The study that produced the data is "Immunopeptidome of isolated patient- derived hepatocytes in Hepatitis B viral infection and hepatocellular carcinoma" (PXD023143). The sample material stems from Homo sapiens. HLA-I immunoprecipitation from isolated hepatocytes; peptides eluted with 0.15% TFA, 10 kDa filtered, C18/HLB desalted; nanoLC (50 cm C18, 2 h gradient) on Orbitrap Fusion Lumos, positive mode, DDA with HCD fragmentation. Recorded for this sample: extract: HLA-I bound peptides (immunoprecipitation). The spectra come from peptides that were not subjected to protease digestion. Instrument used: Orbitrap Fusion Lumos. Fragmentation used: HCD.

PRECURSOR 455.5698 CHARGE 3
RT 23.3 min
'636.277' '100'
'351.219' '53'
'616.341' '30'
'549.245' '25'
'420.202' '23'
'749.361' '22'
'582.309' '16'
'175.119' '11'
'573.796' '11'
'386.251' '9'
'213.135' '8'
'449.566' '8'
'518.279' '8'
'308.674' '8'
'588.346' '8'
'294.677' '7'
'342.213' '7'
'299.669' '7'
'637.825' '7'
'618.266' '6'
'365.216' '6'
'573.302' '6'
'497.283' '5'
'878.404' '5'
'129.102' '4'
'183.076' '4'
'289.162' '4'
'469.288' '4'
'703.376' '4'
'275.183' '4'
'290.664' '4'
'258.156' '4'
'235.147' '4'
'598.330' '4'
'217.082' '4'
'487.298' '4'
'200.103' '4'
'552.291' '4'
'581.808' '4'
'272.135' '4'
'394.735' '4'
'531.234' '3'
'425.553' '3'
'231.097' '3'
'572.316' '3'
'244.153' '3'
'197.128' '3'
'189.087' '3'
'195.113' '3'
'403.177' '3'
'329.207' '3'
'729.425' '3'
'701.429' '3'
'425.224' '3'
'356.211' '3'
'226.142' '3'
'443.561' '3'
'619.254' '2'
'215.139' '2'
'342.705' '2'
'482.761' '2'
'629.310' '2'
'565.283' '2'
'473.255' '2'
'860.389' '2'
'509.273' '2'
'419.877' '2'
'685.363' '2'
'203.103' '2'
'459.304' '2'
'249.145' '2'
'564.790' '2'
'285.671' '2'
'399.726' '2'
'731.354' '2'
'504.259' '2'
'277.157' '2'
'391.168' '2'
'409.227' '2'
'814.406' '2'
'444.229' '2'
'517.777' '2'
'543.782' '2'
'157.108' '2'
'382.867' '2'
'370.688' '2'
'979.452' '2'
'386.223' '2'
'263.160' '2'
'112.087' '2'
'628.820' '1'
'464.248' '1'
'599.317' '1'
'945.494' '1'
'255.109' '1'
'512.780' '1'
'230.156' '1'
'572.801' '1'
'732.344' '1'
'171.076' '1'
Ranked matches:
1) RTKTEISEMNR (0.99)
Chemical formula: C54H97N19O20S | Theoretical neutral mass: 1363.6878 Da | Error: -0.2 ppm | Bonds covered: 9 of 10 | Taxon: Homo sapiens | Precursor neutral mass: 1363.688 Da | Stretches of unproven order: R1-T2
Peaks accounted for: 175.119 y1, 289.162 y2, 420.202 y3, 549.245 y4, 636.277 y5, 749.361 y6, 878.404 y7, 979.452 y8, 258.156 b2, 386.251 b3, 487.298 b4, 244.153 b4(2+), 616.341 b5, 308.674 b5(2+), 729.425 b6, 365.216 b6(2+), 945.494 b8, 473.255 b8(2+), 157.108 y1-H2O, 272.135 y2-NH3, 403.177 y3-NH3, 531.234 y4-H2O, 618.266 y5-H2O, 619.254 y5-NH3, 731.354 y6-H2O, 860.389 y7-H2O, 469.288 b4-H2O, 235.147 b4-H2O(2+), 598.330 b5-H2O, 599.317 b5-NH3, 299.669 b5-H2O(2+), 356.211 b6-H2O(2+), 399.726 b7-H2O(2+), 464.248 b8-H2O(2+), 459.304 a4, 588.346 a5, 701.429 a6, 449.566 prec-H2O(3+), 189.087 int(SE-CO), 203.103 int(TE-CO), 217.082 int(SE), 231.097 int(TE), 112.087 immonium R-NH3